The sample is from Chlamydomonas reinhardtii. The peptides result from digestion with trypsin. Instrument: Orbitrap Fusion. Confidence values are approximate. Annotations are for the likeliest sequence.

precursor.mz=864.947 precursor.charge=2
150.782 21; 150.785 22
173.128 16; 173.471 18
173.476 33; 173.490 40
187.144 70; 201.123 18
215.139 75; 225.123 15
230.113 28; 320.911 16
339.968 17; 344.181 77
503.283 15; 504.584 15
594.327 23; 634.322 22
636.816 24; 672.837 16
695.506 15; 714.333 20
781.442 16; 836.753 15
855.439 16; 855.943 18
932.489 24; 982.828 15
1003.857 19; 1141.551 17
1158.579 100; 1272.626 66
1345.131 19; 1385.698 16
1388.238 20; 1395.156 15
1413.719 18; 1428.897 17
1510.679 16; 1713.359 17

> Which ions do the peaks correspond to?
mz,ion
187.144,a2
215.139,b2
344.181,b3
503.283,y4
634.322,y5
636.816,y11(2+)
855.943,precursor-H2O(2+)
932.489,y8
1141.551,y10-NH3
1158.579,y10
1272.626,y11
1385.698,y12

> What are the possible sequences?
TLEINPENAIMNELK
Certainty: high, 99%

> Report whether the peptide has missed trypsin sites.
Zero missed sites.

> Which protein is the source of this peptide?
Histidine kinase/HSP90-like ATPase domain-containing protein (CHLRE_09g386750v5, A8J1U1), residues 606 to 620.

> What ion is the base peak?
The peak at m/z 1158.579 is assigned to y10, which represents the last 10 residues (PENAIMNELK), charge 1+.

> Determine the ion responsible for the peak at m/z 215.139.
Peak at m/z 215.139, assigned b2: the first 2 residues (TL), charge 1+.